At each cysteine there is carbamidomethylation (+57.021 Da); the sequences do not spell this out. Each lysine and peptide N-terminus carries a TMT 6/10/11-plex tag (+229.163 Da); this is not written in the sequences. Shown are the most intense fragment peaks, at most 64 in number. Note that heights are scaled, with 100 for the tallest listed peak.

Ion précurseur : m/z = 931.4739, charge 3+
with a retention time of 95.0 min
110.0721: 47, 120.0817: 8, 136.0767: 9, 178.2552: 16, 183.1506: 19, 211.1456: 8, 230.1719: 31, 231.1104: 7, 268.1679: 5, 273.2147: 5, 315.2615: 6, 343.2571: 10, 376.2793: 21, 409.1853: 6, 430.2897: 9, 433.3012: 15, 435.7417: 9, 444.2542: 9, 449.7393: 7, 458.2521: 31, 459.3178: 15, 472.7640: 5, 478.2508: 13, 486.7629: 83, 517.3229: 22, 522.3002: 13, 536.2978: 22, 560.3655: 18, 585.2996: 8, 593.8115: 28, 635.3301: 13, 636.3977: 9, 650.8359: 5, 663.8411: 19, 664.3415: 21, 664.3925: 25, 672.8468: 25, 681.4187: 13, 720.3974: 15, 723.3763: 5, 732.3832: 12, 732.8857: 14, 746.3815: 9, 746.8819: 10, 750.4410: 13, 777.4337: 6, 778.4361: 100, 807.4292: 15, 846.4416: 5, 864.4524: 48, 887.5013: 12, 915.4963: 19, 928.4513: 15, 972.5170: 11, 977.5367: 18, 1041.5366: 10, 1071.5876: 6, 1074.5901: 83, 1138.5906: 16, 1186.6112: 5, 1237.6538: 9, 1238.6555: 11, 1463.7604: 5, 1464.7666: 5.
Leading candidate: LSSFNHGVDTGFYPLGSCTM[Oxidation]K
Certainty: very strong
Modifications: oxidation on M20; Mass error: +10.1 ppm; Matched intensity: 87%; Source protein: Probable glycine dehydrogenase (decarboxylating) subunit 2 (gcvPB, B8FT30); Position in protein: 62-82; Neutral mass: 2791.400 Da; Residues whose order the peaks leave open: T10-G11, G16-M20
Fragment annotation: 376.2793 = y1; 928.4513 = y6; 1041.5366 = y7; 1138.5906 = y8; 343.2571 = b1; 430.2897 = b2; 517.3229 = b3; 664.3925 = b4; 778.4361 = b5; 915.4963 = b6; 458.2521 = b6^2+; 972.5170 = b7; 486.7629 = b7^2+; 1071.5876 = b8; 536.2978 = b8^2+; 1186.6112 = b9; 593.8115 = b9^2+; 672.8468 = b11^2+; 746.3815 = b12^2+; 459.3178 = y2-CH4SO; 560.3655 = y3-CH4SO; 720.3974 = y4-CH4SO; 807.4292 = y5-CH4SO; 864.4524 = y6-CH4SO; 977.5367 = y7-CH4SO; 1074.5901 = y8-CH4SO; 1237.6538 = y9-CH4SO; 449.7393 = b6-NH3^2+; 478.2508 = b7-NH3^2+; 585.2996 = b9-NH3^2+; 635.3301 = b10-H2O^2+; 663.8411 = b11-H2O^2+; 315.2615 = a1; 636.3977 = a4; 750.4410 = a5; 887.5013 = a6; 183.1506 = internal PL-CO; 211.1456 = internal PL; 268.1679 = internal PLG; 409.1853 = internal HGVD; 110.0721 = imm H; 120.0817 = imm F; 136.0767 = imm Y; 230.1719 = whole tag; 664.3415 = b11-H2O^2+ iso1; 746.8819 = b12^2+ iso1; 1238.6555 = y9-CH4SO iso1

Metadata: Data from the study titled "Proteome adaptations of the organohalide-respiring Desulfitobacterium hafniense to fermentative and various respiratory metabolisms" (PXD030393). The sample analysed here came from Desulfitobacterium hafniense DCB-2. Experimental condition: strain: DCB-2; material: cells; extract: OFF-Gel peptide fraction; fraction: 09. Protease: trypsin. Fragmentation: HCD; instrument: Orbitrap Fusion Lumos.